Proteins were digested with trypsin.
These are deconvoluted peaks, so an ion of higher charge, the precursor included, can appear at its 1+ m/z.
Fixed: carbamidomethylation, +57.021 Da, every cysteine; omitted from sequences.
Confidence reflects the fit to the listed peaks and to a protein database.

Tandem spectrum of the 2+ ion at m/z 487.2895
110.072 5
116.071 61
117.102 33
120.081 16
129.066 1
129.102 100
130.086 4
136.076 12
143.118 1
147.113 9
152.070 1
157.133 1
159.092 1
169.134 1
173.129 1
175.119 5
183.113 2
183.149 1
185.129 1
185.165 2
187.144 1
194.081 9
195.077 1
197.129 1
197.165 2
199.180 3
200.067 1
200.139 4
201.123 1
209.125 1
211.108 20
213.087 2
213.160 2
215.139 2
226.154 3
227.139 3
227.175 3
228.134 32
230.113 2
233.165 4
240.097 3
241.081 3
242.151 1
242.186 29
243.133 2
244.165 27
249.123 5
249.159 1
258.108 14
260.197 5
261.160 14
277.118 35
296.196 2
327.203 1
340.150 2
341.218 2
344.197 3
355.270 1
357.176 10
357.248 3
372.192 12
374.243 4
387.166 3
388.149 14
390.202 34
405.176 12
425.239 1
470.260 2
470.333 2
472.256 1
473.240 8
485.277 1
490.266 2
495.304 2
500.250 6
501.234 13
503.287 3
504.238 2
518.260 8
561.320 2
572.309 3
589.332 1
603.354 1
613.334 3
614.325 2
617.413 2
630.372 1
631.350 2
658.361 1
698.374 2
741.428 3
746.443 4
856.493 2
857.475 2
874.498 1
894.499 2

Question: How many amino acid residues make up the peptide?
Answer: 8 residues in total.

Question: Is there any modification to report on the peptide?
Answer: None to report.

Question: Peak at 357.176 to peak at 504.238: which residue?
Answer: The gap comes to 147.062. The residue that fits is phenylalanine (F), residue mass 147.068.

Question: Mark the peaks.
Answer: [(116.071, "y_1"), (120.081, "immonium F"), (200.139, "a_2"), (211.108, "b_2-NH3"), (226.154, "y_2-H2O"), (227.139, "y_2-NH3"), (228.134, "b_2"), (244.165, "y_2"), (340.150, "b_3-NH3"), (355.270, "int(LLK)"), (357.176, "b_3"), (357.248, "y_3"), (372.192, "int(EFL-H2O)"), (374.243, "int(FLL)"), (387.166, "int(QEF-H2O)"), (390.202, "int(EFL)"), (405.176, "int(QEF)"), (470.333, "y_4"), (503.287, "int(EFLL)"), (504.238, "b_4"), (518.260, "int(QEFL)"), (746.443, "y_6"), (856.493, "y_7-H2O"), (857.475, "y_7-NH3"), (874.498, "y_7")]

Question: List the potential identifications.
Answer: VQEFLLKP [0.99]

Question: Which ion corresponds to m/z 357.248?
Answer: The ion at m/z 357.248 is y_3, corresponding to the last 3 residues (LKP), charge 1+.

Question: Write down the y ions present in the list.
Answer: y1, y2, y3, y4, y6 and y7.

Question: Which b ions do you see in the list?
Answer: b2, b3 and b4.